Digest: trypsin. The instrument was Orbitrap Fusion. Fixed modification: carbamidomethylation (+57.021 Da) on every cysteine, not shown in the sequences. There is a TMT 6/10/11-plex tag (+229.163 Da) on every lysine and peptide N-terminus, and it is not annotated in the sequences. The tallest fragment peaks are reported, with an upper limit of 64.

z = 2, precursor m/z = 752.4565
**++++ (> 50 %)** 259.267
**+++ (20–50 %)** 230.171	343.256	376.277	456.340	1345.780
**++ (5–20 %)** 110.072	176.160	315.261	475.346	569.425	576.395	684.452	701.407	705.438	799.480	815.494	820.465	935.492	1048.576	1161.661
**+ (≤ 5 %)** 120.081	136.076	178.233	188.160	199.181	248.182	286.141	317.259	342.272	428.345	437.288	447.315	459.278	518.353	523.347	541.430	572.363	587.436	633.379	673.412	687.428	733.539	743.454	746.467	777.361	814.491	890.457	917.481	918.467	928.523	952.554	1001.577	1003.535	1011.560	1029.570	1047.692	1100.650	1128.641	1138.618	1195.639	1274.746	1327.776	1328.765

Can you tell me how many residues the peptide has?
A total of 9 residues.

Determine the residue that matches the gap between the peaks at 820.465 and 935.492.
The gap equals 115.027 and corresponds to asparagine (N) with deamidation, which has a residue mass of 115.027.

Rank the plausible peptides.
ILLN[+0.9840]DETVK (confidence 99%)

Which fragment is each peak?
230.171 [whole tag], 315.261 [a1], 343.256 [b1], 376.277 [y1], 428.345 [a2], 456.340 [b2], 475.346 [y2], 541.430 [a3], 569.425 [b3], 576.395 [y3], 684.452 [b4], 687.428 [y4-18], 705.438 [y4], 743.454 [parent-18^2], 799.480 [b5], 820.465 [y5], 917.481 [y6-18], 918.467 [y6-17], 928.523 [b6], 935.492 [y6], 1001.577 [a7], 1011.560 [b7-18], 1029.570 [b7], 1048.576 [y7], 1100.650 [a8], 1128.641 [b8], 1161.661 [y8]

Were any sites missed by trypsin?
No, none.

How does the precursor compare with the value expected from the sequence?
We calculate m/z 752.4554, so the error is +1.5 ppm.